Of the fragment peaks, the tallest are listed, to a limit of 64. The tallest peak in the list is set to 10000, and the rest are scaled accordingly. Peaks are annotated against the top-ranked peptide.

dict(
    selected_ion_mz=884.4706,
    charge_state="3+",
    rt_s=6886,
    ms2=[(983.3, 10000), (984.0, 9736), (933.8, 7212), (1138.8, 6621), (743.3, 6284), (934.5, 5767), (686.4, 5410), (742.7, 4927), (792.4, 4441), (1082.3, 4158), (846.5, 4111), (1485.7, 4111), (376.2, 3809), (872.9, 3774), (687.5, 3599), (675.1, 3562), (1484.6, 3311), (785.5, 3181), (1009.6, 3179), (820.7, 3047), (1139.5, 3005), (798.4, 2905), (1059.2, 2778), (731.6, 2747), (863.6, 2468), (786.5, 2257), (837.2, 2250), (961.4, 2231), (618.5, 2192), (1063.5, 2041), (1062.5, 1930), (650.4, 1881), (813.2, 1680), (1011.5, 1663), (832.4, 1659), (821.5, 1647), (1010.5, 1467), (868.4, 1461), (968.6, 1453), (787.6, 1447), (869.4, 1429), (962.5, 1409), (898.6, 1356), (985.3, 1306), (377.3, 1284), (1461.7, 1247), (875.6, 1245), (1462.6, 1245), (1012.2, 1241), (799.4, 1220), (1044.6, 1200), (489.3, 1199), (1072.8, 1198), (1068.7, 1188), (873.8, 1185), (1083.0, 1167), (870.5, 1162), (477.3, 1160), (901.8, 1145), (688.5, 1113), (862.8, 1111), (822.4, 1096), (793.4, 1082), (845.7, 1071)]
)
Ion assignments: 376.2 y(1); 489.3 y(2); 832.4 y(4); 961.4 y(5); 1062.5 y(6); 798.4 b(4); 1009.6 b(6); 618.5 b(8)++; 675.1 b(9)++; 1461.7 b(10); 731.6 b(10)++; 1082.3 b(15)++; 1138.8 b(16)++; 377.3 y(1) isotope; 799.4 b(4) isotope; 962.5 y(5) isotope; 1010.5 b(6) isotope; 1462.6 b(10) isotope
Best candidate: [TMT6plex]-LQC[Nethylmaleimide]VPNPELLQTEDC[Nethylmaleimide]LK[TMT6plex] [90%]
Modifications: a TMT 6/10/11-plex tag on the N-terminus, N-ethylmaleimide on C3, N-ethylmaleimide on C15 and a TMT 6/10/11-plex tag on K17; Theoretical neutral mass: 2650.3752 Da; Precursor mass error: +5.6 ppm; Explained intensity: 26%; Bonds covered: 10 of 16; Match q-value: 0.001; Source protein: Protein VAC14 homolog (Vac14, Q80WQ2)

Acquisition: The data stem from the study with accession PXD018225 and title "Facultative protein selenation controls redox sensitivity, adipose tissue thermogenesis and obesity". Sample organism: Mus musculus. Proteolytic enzyme: trypsin. Data were collected with CID fragmentation on LTQ Orbitrap Velos. Fragment tolerance: 0.5 m/z.